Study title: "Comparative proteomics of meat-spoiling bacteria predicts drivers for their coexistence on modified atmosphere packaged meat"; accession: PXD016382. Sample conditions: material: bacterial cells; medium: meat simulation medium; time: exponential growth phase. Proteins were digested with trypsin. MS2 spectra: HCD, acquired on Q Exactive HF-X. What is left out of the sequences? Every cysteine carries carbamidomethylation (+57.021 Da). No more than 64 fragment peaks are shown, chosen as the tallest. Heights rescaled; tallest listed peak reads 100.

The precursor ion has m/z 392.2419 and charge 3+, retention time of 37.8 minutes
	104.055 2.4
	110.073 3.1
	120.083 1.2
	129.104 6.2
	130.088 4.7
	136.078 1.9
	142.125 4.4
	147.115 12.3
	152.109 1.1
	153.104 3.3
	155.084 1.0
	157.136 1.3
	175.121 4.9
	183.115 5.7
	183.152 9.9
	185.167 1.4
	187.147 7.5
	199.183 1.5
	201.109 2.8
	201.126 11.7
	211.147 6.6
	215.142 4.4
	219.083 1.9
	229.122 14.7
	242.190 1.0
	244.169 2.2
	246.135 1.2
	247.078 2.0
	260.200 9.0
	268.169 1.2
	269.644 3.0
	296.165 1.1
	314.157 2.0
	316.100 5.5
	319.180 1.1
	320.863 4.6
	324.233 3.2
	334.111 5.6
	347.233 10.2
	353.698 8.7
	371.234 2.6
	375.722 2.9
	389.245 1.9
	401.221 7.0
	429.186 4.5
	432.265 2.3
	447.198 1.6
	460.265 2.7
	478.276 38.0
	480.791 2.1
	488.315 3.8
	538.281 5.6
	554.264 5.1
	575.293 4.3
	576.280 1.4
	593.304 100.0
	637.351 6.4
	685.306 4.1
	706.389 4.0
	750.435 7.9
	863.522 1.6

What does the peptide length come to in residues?
10 residues.

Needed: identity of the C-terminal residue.
Arginine, written R.

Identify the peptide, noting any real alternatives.
1) ITPIIVHPER	99%

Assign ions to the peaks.
110.073 → imm(H)
175.121 → y1
187.147 → a2
215.142 → b2
269.644 → y4^2+
319.180 → y5^2+
320.863 → y8^3+
375.722 → y6^2+
401.221 → y3
432.265 → y7^2+
480.791 → y8^2+
538.281 → y4
637.351 → y5
750.435 → y6
863.522 → y7